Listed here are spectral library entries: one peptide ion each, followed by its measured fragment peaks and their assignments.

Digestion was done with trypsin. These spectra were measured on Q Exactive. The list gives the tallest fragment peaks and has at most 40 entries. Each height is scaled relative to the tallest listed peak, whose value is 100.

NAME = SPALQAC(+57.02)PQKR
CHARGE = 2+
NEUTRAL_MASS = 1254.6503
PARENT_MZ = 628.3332
|Peak|peak_mz|Int. [%]|Annotation|
|:---|:---|:---|:---|
|1|1255.66|40|prec|
|2|1168.63|21|y10|
|3|1071.57|46|y9|
|4|1071.45|1||
|5|1000.54|55|y8|
|6|983.51|2|y8-NH3|
|7|887.45|100|y7|
|8|870.43|20|y7-NH3|
|9|869.44|6||
|10|852.40|2||
|11|759.39|84|y6|
|12|742.37|1|y6-NH3|
|13|688.36|31|y5|
|14|528.33|31|y4|
|15|514.25|2||
|16|511.30|4|y4-NH3|
|17|497.27|6|b5|
|18|479.26|2|b5-H2O|
|19|435.72|5|y7-NH3++|
|20|435.22|2||
|21|410.24|3|int. PALQ|
|22|386.24|3||
|23|369.21|12|b4|
|24|354.21|3|int. PQK|
|25|351.20|3|b4-H2O|
|26|341.22|9|a4|
|27|303.21|2|y2|
|28|282.18|3|int. PAL|
|29|256.13|53|b3|
|30|242.15|3|int. LQ|
|31|238.12|8|b3-H2O|
|32|226.12|3|int. PQ|
|33|185.09|24|b2|
|34|175.12|12|y1|
|35|169.10|8|int. PA|
|36|157.13|3||
|37|157.10|17|a2|
|38|141.10|3|int. PA-CO|
|39|129.10|3||
|40|101.07|1|immonium Q|
Probability correct: 0.99